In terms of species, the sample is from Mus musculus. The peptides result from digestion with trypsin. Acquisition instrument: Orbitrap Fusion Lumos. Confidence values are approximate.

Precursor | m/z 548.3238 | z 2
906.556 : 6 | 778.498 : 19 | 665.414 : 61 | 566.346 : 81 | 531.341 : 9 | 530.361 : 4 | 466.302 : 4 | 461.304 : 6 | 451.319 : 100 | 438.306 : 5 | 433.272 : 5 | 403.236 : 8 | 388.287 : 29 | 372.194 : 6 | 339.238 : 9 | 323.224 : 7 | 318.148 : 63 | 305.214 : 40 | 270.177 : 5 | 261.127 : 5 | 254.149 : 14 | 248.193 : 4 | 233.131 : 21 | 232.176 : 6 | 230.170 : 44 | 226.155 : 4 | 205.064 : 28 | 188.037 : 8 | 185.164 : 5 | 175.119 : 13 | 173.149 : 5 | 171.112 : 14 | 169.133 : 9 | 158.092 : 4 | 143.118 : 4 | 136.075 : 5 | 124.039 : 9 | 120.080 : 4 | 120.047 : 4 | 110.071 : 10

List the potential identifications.
LGM[Oxidation]IVDK[TMTpro]
Posterior probability: 0.99
Next best: -

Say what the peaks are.
a2 143.12 | b2 171.11 | int GM[Oxidation] 205.06 | int M[Oxidation]I-CO 233.13 | b3-CH4SO 254.15 | int M[Oxidation]I 261.13 | tag ion 305.21 | b3 318.15 | y1 451.32 | b5-CH4SO 466.30 | y2 566.35 | y3 665.41 | y4 778.50